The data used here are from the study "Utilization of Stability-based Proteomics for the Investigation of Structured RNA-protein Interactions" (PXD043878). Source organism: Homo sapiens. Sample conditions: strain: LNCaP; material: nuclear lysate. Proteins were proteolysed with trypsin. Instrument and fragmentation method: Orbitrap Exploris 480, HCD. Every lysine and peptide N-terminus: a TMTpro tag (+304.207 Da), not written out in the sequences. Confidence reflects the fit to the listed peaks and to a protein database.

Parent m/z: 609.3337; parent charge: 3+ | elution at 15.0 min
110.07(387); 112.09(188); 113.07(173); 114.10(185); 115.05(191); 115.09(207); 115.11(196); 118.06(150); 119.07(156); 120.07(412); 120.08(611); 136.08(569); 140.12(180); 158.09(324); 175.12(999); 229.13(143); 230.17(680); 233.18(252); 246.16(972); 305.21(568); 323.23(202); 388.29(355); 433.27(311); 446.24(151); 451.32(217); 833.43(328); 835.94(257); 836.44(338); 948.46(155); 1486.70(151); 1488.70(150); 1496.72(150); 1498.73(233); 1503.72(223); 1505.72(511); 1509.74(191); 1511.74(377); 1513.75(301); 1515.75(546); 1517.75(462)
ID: QQEEEKAEAR
Estimated confidence: very strong, 99%
Chemical formula: C64[13C]14H130N18[15N]4O27
Calculated mass: 1824.9827 Da
Precursor mass error: -1.9 ppm
Intensity explained: 29%
Taxon: Homo sapiens
Measured neutral mass: 1824.979 Da
Order not shown by the fragments: Q2-E5, A7-E8
Fragment ions:
mz,ion
175.12,y1
246.16,y2
446.24,y4
433.27,b1
948.46,b5
158.09,y1-NH3
229.13,y2-NH3
112.09,R-NH3 immonium
305.21,whole tag